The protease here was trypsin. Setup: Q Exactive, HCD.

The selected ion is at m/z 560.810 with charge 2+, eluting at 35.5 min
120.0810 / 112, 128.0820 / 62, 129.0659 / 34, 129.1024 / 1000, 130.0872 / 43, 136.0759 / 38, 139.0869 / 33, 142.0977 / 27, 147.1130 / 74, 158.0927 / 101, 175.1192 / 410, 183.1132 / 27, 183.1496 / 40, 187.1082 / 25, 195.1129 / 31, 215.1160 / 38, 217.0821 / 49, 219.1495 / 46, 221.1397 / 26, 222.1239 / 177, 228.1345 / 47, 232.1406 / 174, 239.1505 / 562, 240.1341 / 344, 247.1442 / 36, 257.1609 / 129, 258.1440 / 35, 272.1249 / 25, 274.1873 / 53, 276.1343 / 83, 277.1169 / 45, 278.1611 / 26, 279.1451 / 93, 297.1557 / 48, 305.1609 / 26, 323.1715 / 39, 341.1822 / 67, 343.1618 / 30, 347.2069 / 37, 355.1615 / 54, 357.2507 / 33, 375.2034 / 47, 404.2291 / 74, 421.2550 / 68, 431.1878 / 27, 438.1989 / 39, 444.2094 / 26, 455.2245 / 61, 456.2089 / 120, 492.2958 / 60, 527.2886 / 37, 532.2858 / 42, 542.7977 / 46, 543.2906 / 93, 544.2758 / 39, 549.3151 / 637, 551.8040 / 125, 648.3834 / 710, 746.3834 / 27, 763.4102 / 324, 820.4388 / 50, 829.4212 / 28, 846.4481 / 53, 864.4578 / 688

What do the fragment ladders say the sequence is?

From precursor m/z 560.810 and charge 2+, the neutral mass comes to 1119.605 Da.

y series, read from the C-terminus, starting from water plus a proton (19.018):
y1 175.1192: +156.1014 = R
y2 274.1873: +99.0681 = V
y3 421.2550: +147.0677 = F
y4 492.2958: +71.0408 = A
y5 549.3151: +57.0193 = G
y6 648.3834: +99.0683 = V
y7 763.4102: +115.0268 = D
y8 864.4578: +101.0476 = T
MH+ minus the last y ion: 256.15 = a gap, perhaps K + Q

Reading, N- to C-terminus: [gap 256.15]TDVGAFVR (unresolved stretches are given as masses).

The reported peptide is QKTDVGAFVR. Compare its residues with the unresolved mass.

Gap 256.15 -> QK (256.154)
Its calculated mass is 1119.604 Da, and the precursor gives 1119.605.

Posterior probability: 99%
Fragment ions: imm F 120.08; internal GA 129.07; y1-NH3 158.09; y1 175.12; internal TD 217.08; internal FV-CO 219.15; internal VGA 228.13; b2-H2O 239.15; b2-NH3 240.13; internal FV 247.14; b2 257.16; internal DVG 272.12; y2 274.19; internal GAF 276.13; b3-NH3 341.18; internal DVGA 343.16; internal VGAF 375.20; y3-NH3 404.23; y3 421.26; b4-H2O 455.22; b4-NH3 456.21; y4 492.30; y5-NH3 532.29; y5 549.32; precursor-H2O 2+ 551.80; y6 648.38; y7-NH3 746.38; y7 763.41; b8-H2O 829.42; y8-H2O 846.45; y8 864.46